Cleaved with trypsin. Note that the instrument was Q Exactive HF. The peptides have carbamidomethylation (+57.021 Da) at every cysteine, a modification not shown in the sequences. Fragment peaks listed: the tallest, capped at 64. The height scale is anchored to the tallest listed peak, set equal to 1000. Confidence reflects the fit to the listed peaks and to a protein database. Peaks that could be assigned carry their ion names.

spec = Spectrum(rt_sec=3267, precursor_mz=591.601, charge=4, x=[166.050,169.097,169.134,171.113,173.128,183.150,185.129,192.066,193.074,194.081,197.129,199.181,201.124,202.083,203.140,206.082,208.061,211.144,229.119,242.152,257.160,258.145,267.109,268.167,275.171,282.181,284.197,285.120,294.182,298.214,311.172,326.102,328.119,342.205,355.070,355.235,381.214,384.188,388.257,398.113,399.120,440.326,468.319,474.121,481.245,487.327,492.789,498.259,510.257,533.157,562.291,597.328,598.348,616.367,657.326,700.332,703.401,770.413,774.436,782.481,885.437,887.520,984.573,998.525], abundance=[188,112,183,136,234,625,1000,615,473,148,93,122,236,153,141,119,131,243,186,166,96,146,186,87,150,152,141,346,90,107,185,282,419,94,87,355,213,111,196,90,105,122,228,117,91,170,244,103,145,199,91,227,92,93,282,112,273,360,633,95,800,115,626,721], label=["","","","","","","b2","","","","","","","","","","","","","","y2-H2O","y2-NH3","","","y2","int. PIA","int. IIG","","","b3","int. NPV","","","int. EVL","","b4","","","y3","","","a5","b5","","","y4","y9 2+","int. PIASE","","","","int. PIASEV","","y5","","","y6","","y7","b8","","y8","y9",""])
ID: AIIGIISNPVNSTVPIASEVLQK
Certainty: near certain, 99%
Mods: none
Monoisotopic mass: 2362.3472 Da
Share of listed intensity explained: 37%
Bond coverage: 13 of 22
Precursor neutral mass: 2362.375 Da